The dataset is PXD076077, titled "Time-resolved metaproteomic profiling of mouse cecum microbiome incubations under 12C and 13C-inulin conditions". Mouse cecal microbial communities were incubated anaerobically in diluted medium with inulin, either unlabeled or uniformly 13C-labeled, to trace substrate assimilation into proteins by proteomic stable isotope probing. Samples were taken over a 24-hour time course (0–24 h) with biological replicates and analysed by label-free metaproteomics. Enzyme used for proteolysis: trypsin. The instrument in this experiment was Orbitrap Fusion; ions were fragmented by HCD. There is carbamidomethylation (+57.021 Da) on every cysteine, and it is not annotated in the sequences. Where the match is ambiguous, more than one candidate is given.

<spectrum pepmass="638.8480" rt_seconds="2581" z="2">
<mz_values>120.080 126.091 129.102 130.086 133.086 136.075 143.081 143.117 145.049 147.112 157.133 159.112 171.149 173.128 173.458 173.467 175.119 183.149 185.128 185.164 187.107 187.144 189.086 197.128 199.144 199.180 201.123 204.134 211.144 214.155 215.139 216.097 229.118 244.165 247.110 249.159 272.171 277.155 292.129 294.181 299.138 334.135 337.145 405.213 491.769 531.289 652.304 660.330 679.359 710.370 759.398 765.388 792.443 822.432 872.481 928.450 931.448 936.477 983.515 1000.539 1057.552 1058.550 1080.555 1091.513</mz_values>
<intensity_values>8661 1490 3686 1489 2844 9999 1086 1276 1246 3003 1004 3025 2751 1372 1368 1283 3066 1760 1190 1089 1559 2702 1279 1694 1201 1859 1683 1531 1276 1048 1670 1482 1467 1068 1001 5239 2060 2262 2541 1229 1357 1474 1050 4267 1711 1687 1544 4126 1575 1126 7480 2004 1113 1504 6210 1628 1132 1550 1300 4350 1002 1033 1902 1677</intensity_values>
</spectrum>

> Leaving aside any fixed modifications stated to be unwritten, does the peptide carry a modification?
No modifications to list.

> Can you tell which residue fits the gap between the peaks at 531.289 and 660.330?
Gap 129.041: glutamate (E), residue mass 129.043.

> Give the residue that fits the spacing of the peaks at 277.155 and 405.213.
Between the peaks lies a gap of 128.058, matching glutamine (Q), for which the residue mass is 128.059.

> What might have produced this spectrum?
IYQIVEEINR - confident, 99%

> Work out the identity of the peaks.
  136.08 immonium Y
  759.40 y6
  872.48 y7
  249.16 a2
  1000.54 y8
  405.21 b3
  660.33 y5
  175.12 y1
  277.16 b2
  491.77 y8-H2O++
  531.29 y4
  983.52 y8-NH3

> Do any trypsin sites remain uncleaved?
Zero missed sites.

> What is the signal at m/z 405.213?
The ion b3 accounts for m/z 405.213: the first 3 residues (IYQ), charge 1+.

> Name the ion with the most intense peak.
That peak, m/z 136.075, is immonium Y: the immonium ion of tyrosine.

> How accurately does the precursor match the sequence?
Computed m/z 638.8484, giving -0.7 ppm error.